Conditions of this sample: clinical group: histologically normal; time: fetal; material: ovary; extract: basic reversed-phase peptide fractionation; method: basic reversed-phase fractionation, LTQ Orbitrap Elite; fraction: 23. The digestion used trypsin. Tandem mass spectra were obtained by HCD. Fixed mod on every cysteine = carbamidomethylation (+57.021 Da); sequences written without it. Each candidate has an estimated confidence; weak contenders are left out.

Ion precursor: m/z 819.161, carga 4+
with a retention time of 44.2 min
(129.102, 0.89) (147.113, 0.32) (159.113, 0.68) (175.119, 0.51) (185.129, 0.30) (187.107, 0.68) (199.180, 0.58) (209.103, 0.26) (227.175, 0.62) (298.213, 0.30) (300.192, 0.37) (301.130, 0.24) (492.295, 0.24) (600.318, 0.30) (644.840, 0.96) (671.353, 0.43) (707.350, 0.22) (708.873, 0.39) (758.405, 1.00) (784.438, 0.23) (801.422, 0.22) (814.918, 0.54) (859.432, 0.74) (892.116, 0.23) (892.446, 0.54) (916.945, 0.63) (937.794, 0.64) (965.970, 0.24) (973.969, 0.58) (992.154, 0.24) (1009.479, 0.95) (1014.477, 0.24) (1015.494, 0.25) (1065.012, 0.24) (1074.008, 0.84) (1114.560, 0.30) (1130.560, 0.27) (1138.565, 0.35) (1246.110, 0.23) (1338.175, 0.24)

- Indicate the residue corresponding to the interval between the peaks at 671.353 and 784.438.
  Here the gap is 113.085, a match for leucine or isoleucine (L/I) with its residue mass of 113.084.

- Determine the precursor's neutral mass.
  Take the m/z, subtract 1.00728, multiply what remains by 4, and you get 3272.615 Da.

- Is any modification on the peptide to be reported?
  No modifications to list.

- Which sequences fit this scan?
  1) SVIYHALSQKEANDSDVQPSGAQRAEAFVR 99%

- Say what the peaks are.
  a2 at 159.113; y1 at 175.119; internal AL at 185.129; b2 at 187.107; internal HA at 209.103; b3 at 300.192; internal YH at 301.130; y4 at 492.295; b5 at 600.318; y12^2+ at 644.840; b6 at 671.353; y13^2+ at 708.873; y14^2+ at 758.405; b7 at 784.438; prec-17^4+ at 814.918; y16^2+ at 859.432; y25^3+ at 892.116; y25^3+ isotope at 892.446; y17^2+ at 916.945; y26^3+ at 937.794; y18^2+ at 973.969; y27^3+ at 992.154; y19^2+ at 1009.479; y20-18^2+ at 1065.012; y20^2+ at 1074.008

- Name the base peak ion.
  At m/z 758.405: y14^2+, corresponding to the last 14 residues (VQPSGAQRAEAFVR), charge 2+.

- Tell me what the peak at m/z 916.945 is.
  m/z 916.945, ion y17^2+, the last 17 residues (DSDVQPSGAQRAEAFVR), charge 2+.